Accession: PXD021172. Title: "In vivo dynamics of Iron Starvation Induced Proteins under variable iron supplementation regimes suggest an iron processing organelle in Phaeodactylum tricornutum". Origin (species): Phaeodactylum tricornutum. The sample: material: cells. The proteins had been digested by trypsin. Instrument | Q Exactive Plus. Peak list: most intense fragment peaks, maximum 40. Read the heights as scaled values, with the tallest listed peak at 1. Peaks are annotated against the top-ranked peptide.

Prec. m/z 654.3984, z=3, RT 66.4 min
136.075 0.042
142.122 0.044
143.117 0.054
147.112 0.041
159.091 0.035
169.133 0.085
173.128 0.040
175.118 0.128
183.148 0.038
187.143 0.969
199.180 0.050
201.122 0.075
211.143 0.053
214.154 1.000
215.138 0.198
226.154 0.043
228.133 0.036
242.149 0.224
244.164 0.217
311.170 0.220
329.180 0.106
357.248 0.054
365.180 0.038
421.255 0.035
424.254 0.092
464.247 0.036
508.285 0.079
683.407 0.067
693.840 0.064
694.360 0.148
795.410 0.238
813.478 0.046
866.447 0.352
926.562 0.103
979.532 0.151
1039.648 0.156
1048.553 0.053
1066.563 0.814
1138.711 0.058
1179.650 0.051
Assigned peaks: y1 at 147.112, a2 at 187.143, b2 at 215.138, y2-H2O at 226.154, int. AGV at 228.133, int. IAG at 242.149, y2 at 244.164, y3 at 357.248, b5-H2O at 424.254, y7 at 813.478, y8 at 926.562, y9 at 1039.648, y10 at 1138.711
Suggested sequence: TIAGVNGPLVILDNVKLPK, 0.90
Calculated monoisotopic mass: 1960.1721 Da; Share of listed intensity explained: 35%; Cleavages seen: 8 of 18; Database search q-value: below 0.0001